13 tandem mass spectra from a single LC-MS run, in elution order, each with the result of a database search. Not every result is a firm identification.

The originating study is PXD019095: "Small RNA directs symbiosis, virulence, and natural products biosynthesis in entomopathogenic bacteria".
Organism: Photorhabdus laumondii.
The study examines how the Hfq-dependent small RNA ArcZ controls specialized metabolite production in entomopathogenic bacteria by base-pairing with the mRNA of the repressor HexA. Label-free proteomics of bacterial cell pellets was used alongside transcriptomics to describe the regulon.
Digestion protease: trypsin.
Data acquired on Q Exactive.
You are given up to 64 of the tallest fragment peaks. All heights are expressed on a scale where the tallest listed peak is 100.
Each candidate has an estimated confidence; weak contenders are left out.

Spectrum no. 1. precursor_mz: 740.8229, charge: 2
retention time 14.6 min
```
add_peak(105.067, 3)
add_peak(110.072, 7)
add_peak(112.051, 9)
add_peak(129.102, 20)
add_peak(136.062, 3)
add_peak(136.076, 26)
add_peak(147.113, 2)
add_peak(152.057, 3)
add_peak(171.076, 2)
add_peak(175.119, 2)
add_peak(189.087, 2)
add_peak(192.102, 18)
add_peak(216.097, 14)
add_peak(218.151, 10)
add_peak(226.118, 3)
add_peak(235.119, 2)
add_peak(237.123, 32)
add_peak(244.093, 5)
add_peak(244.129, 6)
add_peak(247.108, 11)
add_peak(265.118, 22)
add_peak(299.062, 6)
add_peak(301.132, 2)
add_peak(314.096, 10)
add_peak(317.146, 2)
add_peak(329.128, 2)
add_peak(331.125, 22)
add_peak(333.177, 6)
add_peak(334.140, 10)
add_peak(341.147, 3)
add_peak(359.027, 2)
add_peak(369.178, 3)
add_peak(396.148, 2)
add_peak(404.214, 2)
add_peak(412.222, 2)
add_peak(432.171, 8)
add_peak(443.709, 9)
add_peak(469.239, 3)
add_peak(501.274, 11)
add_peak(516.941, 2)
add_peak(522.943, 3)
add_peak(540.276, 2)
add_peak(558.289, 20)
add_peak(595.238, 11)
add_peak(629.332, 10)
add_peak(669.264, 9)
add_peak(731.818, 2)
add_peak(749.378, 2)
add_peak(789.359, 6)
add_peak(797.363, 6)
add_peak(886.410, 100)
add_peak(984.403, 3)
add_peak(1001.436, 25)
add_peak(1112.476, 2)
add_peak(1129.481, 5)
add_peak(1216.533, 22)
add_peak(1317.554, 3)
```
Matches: no confident match
Precursor neutral mass: 1479.631 Da

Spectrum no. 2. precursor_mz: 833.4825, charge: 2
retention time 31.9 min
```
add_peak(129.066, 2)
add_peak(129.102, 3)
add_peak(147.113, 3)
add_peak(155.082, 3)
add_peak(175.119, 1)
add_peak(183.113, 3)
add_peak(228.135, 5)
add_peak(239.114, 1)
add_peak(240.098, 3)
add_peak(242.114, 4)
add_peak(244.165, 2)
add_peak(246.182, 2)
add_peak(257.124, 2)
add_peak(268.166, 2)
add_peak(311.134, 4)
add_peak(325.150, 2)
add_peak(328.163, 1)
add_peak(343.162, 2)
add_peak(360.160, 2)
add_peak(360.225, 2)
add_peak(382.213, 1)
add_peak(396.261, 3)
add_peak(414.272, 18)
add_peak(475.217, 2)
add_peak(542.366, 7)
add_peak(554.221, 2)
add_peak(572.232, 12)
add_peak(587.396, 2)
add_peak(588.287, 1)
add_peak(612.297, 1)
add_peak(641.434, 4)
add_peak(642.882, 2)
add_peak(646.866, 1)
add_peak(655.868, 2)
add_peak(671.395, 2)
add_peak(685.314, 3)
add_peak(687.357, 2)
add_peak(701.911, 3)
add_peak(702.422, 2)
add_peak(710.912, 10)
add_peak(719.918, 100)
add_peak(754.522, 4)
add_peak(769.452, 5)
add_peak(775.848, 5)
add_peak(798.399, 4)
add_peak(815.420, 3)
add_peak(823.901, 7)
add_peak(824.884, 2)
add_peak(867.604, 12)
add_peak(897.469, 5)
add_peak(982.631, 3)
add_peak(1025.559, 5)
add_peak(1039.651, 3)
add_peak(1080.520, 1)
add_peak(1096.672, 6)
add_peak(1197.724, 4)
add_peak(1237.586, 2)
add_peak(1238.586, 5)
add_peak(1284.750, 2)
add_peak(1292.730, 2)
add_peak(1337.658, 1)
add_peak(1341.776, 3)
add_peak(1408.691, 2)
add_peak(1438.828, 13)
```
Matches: unknown
Precursor neutral mass: 1664.950 Da

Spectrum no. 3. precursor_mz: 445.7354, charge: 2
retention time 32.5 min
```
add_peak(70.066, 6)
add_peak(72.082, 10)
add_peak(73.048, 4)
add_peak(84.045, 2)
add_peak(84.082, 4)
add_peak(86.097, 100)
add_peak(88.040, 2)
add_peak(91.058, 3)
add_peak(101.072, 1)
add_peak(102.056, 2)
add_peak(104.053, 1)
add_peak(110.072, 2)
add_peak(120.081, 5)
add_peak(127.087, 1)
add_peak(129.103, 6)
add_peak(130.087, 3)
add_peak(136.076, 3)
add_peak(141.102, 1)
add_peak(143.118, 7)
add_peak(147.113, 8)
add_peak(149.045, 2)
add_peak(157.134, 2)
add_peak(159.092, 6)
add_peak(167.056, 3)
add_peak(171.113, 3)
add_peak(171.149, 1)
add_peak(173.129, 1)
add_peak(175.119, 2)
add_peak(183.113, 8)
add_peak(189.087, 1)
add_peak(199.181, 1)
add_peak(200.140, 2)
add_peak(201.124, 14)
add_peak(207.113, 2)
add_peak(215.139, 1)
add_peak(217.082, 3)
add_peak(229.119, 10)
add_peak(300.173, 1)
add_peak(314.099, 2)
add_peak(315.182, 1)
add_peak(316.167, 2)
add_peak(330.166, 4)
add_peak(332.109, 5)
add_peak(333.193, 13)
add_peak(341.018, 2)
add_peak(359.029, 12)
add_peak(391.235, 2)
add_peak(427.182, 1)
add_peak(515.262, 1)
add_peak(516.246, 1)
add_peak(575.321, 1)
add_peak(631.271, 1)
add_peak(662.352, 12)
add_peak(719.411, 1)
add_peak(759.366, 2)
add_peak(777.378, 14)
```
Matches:
1) LDSELWK - 95%
Elemental formula: C41H63N9O13; Protein match: Glucose-6-phosphate 1-dehydrogenase (zwf, A0A6L9JL69); Precursor neutral mass: 889.456 Da
Identified fragments: 84.045 [imm(E-H2O)], 84.082 [imm(K-NH3)], 86.097 [imm(L/I)], 88.040 [imm(D)], 102.056 [imm(E)], 129.103 [y1-H2O], 130.087 [y1-NH3], 147.113 [y1], 159.092 [imm(W)], 189.087 [internal-SE-CO], 201.124 [a2], 217.082 [internal-SE], 229.119 [b2], 300.173 [internal-LW], 314.099 [internal-DSE-H2O], 315.182 [y2-H2O], 316.167 [y2-NH3], 330.166 [internal-SEL], 332.109 [internal-DSE], 333.193 [y2], 427.182 [b4-H2O], 516.246 [internal-SELW], 575.321 [y4], 662.352 [y5], 759.366 [y6-H2O], 777.378 [y6]

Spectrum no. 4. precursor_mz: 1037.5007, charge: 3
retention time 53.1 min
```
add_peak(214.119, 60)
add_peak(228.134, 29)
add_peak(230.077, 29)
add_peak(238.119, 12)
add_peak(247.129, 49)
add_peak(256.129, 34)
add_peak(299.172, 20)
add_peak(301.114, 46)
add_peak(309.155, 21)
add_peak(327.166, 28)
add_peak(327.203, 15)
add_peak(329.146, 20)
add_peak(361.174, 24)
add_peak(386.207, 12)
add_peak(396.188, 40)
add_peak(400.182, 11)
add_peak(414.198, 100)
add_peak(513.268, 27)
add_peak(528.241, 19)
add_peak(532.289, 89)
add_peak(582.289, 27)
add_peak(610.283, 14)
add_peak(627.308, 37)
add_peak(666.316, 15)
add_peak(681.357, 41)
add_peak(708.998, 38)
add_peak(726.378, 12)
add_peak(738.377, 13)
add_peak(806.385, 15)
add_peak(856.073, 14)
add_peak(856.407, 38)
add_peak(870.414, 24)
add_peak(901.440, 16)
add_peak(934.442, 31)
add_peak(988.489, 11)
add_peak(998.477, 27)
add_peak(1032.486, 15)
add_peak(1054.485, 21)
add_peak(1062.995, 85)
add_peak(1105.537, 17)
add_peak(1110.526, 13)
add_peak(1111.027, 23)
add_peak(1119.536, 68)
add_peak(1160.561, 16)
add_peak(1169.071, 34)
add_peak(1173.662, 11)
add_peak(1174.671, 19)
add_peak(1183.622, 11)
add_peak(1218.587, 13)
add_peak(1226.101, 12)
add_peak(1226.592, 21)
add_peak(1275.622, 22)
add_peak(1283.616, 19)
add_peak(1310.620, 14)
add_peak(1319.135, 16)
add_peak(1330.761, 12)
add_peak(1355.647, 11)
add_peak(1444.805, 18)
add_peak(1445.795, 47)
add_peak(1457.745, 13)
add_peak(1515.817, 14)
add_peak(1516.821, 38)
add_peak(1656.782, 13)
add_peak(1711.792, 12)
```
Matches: no reliable match
Precursor neutral mass: 3109.480 Da

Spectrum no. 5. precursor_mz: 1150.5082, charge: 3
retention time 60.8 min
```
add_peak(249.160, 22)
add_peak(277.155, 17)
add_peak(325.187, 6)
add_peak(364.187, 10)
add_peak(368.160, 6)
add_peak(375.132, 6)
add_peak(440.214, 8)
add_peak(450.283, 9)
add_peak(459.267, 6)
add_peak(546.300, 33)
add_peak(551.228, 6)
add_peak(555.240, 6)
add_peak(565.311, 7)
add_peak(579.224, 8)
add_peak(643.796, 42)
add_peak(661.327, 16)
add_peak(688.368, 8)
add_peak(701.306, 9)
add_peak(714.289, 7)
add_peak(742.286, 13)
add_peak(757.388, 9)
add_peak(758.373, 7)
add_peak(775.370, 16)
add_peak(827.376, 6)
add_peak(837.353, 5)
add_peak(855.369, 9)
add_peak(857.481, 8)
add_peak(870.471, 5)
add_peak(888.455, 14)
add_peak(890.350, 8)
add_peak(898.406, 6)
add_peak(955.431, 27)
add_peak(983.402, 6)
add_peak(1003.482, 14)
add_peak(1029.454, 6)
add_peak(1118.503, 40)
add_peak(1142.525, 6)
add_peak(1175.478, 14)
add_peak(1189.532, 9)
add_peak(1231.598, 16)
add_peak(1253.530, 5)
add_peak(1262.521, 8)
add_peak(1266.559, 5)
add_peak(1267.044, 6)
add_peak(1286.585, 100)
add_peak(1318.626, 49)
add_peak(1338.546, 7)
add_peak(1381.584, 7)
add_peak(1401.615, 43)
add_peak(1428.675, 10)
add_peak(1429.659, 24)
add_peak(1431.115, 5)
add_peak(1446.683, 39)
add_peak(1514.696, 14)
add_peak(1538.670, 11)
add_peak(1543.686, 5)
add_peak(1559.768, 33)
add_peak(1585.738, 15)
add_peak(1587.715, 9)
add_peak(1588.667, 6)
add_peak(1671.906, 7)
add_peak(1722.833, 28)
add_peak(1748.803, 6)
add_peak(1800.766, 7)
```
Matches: no confident match
Precursor neutral mass: 3448.503 Da
Several fragments fit a peptide of similar m/z: MGADGFYIQSLDDLNNSGNLR/2 at m/z 1150.54, with 375.132 [b4], 459.267 [y4], 546.300 [y5], 579.224 [b6], 742.286 [b7], 855.369 [b8]

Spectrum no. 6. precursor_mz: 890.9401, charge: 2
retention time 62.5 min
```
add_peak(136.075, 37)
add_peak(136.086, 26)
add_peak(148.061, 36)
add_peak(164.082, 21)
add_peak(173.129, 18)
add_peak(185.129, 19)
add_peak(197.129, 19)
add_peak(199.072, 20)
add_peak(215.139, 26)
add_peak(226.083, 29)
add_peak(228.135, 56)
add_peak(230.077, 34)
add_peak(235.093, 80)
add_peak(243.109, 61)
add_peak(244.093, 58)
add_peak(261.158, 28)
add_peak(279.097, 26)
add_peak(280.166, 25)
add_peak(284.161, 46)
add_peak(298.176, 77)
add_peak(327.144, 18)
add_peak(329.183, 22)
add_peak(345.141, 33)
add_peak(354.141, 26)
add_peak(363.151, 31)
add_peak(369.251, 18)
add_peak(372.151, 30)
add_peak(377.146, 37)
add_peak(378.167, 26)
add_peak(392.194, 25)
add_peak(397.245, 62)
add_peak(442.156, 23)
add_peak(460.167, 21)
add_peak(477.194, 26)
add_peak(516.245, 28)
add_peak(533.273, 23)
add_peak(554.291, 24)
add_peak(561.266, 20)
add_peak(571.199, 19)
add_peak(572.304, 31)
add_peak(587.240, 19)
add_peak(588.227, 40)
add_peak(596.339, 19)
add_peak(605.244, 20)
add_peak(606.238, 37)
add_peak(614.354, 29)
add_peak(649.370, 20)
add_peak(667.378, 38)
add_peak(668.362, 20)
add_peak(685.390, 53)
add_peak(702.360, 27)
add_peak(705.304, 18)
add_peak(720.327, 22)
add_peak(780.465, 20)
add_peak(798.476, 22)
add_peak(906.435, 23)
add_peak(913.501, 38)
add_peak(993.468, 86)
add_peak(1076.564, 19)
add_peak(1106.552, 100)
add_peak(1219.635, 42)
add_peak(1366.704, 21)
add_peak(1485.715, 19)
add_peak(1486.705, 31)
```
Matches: unassigned
Precursor neutral mass: 1779.866 Da
Several fragments fit a peptide of similar m/z: ITTVQAAIDYVQNQSE/2 at m/z 890.44, with 148.061 [y1], 215.139 [b2], 235.093 [y2], 363.151 [y3], 477.194 [y4], 605.244 [y5], 614.354 [b6], 685.390 [b7], 798.476 [b8], 913.501 [b9], 1076.564 [b10]

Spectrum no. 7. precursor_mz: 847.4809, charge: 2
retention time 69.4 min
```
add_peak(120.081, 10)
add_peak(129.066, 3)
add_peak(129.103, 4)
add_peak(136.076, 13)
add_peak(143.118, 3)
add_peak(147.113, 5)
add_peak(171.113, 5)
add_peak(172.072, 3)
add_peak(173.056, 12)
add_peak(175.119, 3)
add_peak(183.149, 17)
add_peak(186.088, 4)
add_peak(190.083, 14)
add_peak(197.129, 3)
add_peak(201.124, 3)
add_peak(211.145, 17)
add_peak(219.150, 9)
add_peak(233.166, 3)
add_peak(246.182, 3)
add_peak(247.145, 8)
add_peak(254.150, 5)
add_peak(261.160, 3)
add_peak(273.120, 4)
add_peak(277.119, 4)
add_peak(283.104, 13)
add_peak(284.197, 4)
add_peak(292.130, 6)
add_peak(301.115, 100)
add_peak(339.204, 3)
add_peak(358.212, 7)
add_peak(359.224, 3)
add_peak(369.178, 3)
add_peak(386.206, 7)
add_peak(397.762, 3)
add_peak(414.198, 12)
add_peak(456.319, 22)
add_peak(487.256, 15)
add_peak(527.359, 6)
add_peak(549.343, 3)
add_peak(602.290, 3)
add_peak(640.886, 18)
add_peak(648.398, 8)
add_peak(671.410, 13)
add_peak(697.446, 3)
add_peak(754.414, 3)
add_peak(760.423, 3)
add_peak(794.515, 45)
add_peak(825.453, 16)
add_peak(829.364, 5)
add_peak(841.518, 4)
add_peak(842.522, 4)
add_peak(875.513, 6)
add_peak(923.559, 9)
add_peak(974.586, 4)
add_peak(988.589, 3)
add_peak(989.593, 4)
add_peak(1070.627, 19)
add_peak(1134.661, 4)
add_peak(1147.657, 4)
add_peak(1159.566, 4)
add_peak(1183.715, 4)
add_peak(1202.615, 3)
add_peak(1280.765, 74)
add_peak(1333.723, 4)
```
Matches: unknown
Precursor neutral mass: 1692.947 Da

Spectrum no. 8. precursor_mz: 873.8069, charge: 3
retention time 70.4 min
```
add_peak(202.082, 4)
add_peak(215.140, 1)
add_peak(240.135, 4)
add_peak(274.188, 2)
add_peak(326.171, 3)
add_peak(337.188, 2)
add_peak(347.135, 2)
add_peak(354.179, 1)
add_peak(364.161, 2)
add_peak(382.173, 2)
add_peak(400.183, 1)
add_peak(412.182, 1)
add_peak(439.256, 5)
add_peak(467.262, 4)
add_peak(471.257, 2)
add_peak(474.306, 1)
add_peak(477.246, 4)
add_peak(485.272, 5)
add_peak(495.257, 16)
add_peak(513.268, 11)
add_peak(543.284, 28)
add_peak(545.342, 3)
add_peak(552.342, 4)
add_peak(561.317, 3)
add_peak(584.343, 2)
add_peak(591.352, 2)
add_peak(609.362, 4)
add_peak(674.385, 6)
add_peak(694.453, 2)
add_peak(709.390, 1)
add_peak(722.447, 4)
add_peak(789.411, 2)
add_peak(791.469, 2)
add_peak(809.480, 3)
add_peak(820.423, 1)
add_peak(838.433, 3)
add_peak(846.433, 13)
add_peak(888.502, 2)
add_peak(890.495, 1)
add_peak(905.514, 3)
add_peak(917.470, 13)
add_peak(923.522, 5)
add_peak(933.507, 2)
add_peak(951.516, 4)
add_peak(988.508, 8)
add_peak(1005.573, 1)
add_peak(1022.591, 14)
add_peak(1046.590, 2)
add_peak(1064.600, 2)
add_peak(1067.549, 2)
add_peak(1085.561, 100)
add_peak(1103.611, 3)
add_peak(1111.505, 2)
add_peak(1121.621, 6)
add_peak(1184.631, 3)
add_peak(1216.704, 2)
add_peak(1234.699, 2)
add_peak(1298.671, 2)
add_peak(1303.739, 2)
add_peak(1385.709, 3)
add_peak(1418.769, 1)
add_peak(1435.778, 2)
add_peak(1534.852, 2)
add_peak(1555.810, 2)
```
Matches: not identified
Precursor neutral mass: 2618.399 Da

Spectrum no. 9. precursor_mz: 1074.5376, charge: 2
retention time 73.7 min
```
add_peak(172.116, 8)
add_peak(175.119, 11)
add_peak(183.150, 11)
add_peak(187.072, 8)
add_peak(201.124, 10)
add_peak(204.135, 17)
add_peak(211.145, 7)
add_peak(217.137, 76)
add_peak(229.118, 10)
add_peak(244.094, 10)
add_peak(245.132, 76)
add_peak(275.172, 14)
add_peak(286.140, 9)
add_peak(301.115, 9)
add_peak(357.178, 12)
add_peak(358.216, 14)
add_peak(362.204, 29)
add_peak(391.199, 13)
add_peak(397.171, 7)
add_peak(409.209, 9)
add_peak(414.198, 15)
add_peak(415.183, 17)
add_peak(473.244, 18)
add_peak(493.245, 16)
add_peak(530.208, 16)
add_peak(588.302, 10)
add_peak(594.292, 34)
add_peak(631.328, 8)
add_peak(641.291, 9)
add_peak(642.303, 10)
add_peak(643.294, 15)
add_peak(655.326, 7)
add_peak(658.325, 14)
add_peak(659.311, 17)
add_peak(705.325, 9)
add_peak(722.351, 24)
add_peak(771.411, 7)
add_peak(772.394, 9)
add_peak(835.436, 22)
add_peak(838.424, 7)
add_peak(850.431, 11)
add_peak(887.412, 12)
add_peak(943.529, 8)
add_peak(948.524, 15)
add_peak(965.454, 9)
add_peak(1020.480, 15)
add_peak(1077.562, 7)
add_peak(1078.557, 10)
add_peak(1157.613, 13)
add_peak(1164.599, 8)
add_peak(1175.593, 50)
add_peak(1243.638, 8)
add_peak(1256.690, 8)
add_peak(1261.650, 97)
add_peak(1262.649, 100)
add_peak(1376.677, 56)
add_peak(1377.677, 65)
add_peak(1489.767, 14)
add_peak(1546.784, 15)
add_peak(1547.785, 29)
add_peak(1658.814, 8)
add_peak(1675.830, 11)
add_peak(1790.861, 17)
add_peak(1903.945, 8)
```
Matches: none found
Precursor neutral mass: 2147.061 Da
Several fragments fit a peptide of similar m/z: MILDQGIDPSELLQTMSAGK/2 at m/z 1074.04, with 204.135 [y2], 245.132 [b2], 275.172 [y3], 358.216 [b3], 362.204 [y4], 473.244 [b4], 493.245 [y5], 594.292 [y6], 658.325 [b6], 722.351 [y7], 771.411 [b7], 835.436 [y8], 948.524 [y9], 1077.562 [y10], 1164.599 [y11], 1261.650 [y12], 1376.677 [y13], 1489.767 [y14], 1546.784 [y15]

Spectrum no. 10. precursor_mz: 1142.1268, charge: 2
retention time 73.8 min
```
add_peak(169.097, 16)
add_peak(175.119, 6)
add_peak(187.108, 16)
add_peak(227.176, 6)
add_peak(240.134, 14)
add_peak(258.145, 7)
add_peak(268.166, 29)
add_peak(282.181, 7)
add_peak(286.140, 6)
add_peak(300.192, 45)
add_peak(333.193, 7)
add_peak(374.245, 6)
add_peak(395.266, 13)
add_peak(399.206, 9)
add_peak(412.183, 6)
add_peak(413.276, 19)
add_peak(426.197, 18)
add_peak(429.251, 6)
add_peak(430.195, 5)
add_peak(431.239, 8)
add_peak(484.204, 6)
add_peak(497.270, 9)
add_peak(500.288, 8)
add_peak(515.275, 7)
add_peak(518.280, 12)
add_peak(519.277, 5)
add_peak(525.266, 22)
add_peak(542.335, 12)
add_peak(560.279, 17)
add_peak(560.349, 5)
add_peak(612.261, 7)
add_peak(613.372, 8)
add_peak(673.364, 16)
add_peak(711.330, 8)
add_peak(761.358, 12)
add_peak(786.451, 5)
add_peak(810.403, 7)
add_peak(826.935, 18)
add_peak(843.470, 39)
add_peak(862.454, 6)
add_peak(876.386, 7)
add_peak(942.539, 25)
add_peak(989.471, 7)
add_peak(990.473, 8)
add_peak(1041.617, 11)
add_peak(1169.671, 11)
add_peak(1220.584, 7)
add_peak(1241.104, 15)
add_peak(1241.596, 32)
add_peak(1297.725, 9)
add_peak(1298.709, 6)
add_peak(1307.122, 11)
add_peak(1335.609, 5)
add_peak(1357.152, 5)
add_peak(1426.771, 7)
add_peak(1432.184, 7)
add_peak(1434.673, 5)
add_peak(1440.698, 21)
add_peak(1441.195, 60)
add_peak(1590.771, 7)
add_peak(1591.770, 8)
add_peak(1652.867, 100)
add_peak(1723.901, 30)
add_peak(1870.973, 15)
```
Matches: none found
Precursor neutral mass: 2282.239 Da

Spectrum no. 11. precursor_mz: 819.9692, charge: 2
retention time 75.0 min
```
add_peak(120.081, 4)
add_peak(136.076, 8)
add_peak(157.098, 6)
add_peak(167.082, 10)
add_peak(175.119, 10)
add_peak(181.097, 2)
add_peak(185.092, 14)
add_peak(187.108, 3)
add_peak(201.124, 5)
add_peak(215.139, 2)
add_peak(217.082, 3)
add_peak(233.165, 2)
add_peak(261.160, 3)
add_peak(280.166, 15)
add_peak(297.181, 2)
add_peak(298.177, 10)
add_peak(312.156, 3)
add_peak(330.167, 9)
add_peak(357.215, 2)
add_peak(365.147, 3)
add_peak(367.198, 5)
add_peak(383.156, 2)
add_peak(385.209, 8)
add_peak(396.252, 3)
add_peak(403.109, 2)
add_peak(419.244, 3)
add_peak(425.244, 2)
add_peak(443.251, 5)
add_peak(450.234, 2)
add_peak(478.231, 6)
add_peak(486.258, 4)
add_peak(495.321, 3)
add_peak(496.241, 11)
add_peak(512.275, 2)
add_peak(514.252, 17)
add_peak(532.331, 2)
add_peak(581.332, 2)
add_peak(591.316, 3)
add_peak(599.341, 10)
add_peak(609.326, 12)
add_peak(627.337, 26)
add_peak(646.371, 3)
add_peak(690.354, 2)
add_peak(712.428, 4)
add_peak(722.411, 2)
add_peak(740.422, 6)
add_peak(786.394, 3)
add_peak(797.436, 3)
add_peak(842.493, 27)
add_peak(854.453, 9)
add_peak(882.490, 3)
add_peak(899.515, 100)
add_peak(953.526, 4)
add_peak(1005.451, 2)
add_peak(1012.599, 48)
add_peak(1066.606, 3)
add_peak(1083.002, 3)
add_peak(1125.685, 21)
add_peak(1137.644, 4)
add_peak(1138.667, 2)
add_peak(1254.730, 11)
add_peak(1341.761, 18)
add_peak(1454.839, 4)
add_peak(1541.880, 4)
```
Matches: no confident match
Precursor neutral mass: 1637.924 Da

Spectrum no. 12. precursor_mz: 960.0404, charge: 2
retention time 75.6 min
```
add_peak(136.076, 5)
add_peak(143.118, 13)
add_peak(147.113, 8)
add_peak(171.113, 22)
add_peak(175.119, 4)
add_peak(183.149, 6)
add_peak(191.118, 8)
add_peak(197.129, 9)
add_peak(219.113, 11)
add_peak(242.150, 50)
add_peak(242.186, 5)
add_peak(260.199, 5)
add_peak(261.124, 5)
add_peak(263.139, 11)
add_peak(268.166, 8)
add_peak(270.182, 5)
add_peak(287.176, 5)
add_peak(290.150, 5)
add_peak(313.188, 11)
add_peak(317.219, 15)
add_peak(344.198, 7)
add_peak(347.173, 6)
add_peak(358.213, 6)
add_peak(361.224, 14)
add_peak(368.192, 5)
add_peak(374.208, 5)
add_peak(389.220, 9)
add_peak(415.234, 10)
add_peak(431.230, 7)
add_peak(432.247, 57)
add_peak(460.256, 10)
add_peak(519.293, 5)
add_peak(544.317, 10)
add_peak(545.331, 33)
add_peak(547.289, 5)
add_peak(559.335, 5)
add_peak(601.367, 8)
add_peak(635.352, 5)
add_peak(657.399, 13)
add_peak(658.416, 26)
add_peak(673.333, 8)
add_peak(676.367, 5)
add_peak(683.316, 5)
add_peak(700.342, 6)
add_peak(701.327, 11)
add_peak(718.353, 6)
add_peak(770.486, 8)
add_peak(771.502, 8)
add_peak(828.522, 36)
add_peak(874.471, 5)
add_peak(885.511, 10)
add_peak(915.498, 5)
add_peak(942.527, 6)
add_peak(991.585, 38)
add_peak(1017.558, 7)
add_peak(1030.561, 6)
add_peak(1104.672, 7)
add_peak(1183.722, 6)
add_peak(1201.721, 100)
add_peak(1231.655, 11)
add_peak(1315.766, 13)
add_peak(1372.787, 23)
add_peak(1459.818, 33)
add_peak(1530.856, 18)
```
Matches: no confident match
Precursor neutral mass: 1918.066 Da

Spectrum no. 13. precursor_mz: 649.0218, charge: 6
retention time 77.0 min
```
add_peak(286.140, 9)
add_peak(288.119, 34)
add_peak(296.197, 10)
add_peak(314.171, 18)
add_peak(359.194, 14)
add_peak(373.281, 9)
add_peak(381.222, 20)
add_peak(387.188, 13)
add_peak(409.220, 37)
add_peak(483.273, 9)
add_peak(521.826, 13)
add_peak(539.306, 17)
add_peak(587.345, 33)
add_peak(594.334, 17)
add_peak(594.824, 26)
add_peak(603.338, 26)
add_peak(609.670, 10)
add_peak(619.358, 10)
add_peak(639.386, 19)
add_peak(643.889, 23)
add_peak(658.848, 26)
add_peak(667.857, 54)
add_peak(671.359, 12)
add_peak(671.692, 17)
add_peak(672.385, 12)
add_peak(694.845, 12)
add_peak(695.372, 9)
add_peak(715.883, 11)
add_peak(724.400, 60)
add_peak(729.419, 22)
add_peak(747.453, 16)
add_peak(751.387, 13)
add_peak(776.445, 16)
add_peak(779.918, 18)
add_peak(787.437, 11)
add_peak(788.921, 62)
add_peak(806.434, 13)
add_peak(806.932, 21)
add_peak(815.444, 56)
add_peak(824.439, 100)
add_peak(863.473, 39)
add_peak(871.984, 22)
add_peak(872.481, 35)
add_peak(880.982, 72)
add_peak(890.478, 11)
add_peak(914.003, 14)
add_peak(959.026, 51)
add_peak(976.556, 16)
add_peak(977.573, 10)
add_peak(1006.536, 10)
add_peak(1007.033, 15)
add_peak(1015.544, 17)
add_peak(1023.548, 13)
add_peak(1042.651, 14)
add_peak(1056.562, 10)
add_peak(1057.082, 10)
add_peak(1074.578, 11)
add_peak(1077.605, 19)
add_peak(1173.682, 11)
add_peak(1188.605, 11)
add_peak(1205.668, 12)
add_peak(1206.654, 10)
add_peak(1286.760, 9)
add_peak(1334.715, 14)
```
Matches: not identified
Precursor neutral mass: 3888.087 Da